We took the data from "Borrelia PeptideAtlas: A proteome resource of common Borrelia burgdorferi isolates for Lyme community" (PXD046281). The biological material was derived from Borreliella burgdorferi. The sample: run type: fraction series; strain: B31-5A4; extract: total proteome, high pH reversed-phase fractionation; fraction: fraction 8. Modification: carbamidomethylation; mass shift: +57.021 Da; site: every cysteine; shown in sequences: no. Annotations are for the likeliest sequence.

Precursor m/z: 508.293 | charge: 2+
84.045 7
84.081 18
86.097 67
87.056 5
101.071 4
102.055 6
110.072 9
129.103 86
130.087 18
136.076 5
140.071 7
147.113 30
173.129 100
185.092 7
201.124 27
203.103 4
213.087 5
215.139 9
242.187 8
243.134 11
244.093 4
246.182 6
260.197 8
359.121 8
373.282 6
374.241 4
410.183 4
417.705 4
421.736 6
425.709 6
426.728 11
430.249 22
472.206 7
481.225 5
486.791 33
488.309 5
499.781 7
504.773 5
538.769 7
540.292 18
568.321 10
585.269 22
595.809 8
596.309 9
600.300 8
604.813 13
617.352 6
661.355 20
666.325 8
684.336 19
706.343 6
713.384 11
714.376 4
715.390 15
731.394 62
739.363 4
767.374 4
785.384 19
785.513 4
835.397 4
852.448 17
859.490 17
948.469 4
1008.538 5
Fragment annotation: 129.10 y1-H2O | 86.10 Imm-L/I | 731.39 y6 | 147.11 y1 | 430.25 y7++ | 84.08 Imm-K-NH3 | 130.09 y1-NH3 | 859.49 y7 | 713.38 y6-H2O | 260.20 y2 | 242.19 y2-H2O | 359.12 int(ENN(+0.98)) | 84.05 Imm-E-H2O | 499.78 parent-NH3++ | 472.21 int(ENN(+0.98)L) | 421.74 y7-NH3++ | 373.28 y3 | 102.06 Imm-E | 87.06 Imm-N | 488.31 y4 | 714.38 y6-H2O isotope
Interpretation: RKENN(+0.98)LLK
Assignment confidence: 75%
Also possible: RKEN(+0.98)NLLK, probability 15%
The doubt is over which residue is modified.
Observed mass: 1014.571 Da